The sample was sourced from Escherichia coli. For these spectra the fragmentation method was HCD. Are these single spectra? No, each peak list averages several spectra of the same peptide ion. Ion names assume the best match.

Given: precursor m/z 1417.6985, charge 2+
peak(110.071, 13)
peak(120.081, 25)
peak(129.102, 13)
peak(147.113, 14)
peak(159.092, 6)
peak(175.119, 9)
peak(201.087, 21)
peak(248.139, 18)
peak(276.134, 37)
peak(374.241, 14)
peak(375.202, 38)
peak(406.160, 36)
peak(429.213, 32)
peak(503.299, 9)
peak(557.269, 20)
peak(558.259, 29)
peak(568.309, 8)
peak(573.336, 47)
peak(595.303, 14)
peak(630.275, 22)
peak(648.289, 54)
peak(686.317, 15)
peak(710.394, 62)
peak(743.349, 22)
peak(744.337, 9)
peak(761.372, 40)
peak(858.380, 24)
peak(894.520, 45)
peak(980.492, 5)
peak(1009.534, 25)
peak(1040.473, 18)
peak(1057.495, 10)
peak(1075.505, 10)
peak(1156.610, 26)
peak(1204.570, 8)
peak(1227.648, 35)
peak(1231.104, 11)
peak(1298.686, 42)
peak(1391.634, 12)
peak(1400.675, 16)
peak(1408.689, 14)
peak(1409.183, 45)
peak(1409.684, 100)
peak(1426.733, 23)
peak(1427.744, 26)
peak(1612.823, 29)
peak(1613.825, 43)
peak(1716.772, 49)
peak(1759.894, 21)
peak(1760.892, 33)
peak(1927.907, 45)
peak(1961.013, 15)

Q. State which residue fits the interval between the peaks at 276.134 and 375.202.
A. Gap: 99.068 | Match: valine (V) | Residue mass: 99.068

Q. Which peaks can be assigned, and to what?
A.
mz,ion
1409.684,precursor-NH3 2+ M+1
710.394,y6
573.336,y5
894.520,y8
1409.183,precursor-NH3 2+
1613.825,y14 M+1
1298.686,y12
375.202,b3
276.134,b2
1227.648,y11
1760.892,y15 M+1
429.213,b4-NH3
1612.823,y14
558.259,b5-NH3
1156.610,y10
1427.744,y13 M+1
120.081,F immonium
1009.534,y9
1426.733,y13
201.087,int(AE)
1759.894,y15
557.269,b5-H2O
248.139,a2
686.317,b6-NH3
147.113,y1
374.241,y3
110.071,H immonium
129.102,y1-H2O
1391.634,b12-NH3
1057.495,b10-H2O
1075.505,b10
1204.570,b11-H2O
159.092,W immonium

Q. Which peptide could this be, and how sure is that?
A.
* QFVAEQGDSLFWQAAFDALHAQQVK, probability 99%

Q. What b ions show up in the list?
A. b2, b3 and b10.

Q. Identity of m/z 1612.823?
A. m/z 1612.823 is y14: the last 14 residues (WQAAFDALHAQQVK), charge 1+.